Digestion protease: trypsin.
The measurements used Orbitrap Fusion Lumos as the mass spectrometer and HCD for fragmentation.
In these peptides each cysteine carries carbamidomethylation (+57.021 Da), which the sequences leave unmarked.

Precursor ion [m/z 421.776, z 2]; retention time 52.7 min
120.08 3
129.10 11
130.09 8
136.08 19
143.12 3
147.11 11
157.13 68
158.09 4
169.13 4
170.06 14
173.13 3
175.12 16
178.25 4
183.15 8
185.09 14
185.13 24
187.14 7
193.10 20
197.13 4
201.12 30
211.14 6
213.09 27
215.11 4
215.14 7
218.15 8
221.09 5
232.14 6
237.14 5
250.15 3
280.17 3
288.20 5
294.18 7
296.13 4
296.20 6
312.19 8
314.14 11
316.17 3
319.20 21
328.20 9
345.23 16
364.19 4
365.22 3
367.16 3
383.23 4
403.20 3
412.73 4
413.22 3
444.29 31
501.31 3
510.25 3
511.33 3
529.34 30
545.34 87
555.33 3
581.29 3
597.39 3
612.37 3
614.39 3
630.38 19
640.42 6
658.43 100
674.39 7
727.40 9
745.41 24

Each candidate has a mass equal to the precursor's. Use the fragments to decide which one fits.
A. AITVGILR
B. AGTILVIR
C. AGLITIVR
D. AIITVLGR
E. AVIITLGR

Pick D, AIITVLGR. Matched b and y ions: 4 for A, 2 for B, 1 for C, 7 for D and 3 for E.

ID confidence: 99%
Matched peaks: 157.13 -> a2 | 158.09 -> y1-NH3 | 173.13 -> internal TV-CO | 175.12 -> y1 | 185.13 -> b2 | 187.14 -> internal IT-CO | 197.13 -> internal IT-H2O | 201.12 -> internal TV | 215.11 -> y2-NH3 | 215.14 -> internal IT | 232.14 -> y2 | 328.20 -> y3-NH3 | 345.23 -> y3 | 444.29 -> y4 | 545.34 -> y5 | 640.42 -> y6-H2O | 658.43 -> y6